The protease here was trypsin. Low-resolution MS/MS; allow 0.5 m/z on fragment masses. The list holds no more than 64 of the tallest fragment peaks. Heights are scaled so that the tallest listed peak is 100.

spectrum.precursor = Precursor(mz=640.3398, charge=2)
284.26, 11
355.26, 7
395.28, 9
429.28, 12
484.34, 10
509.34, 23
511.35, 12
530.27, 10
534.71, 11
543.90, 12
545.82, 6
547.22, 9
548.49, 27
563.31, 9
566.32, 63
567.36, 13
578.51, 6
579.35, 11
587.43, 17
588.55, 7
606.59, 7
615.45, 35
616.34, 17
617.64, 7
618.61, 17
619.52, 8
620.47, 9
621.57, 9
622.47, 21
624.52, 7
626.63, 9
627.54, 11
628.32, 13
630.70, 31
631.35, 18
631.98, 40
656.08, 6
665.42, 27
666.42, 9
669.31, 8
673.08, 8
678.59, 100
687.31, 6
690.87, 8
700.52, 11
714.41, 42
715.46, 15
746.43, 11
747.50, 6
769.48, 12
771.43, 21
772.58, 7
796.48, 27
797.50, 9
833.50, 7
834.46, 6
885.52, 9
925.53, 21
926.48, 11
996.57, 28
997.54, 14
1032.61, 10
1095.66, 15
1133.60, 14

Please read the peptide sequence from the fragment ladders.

The neutral mass calculated from the precursor m/z 640.3398 and charge 2+ is 1278.665 Da.

y series, read from the C-terminus, beginning at water plus a proton (19.018):
y? 395.28: +376.26 = a stretch of undetermined residues
y? 509.34: +114.06 = N
y? 566.32: +56.98 = G
y? 665.42: +99.10 = V
y? 796.48: +131.06 = M
y? 925.53: +129.05 = E
y? 996.57: +71.04 = A
y? 1095.66: +99.09 = V
Subtracting the last y ion from MH+: 184.01 = maybe A + L/I, or P + S; order not shown

b ladder as read from the N-terminus, with a proton (1.007) as the base:
b? 284.26: +283.25 = maybe P + W; order not shown
b? 355.26: +71.00 = A
b? 484.34: +129.08 = E
b? 615.45: +131.11 = M
b? 714.41: +98.96 = V
b? 771.43: +57.02 = G
b? 885.52: +114.09 = N
b? 1032.61: +147.09 = F
b? 1133.60: +100.99 = T
From the final b ion to the full peptide (MH+, water subtracted): 128.06 = K/Q

These singly charged ions give only part of the sequence: {184.01}VAEMVGNFT(K/Q).

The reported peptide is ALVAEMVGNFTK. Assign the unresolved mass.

Gap 184.01 -> AL (184.121)
The whole peptide comes to 1278.664 Da, against 1278.665 measured.

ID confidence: secure
Explained peaks: 284.26 b3, 355.26 b4, 395.28 y3, 484.34 b5, 509.34 y4, 548.49 y10++, 566.32 y5, 567.36 y5 isotope, 587.43 a6, 615.45 b6, 616.34 b6 isotope, 631.35 precursor-H2O++, 665.42 y6, 666.42 y6 isotope, 714.41 b7, 715.46 b7 isotope, 771.43 b8, 772.58 b8 isotope, 796.48 y7, 797.50 y7 isotope, 885.52 b9, 925.53 y8, 926.48 y8 isotope, 996.57 y9, 997.54 y9 isotope, 1032.61 b10, 1095.66 y10, 1133.60 b11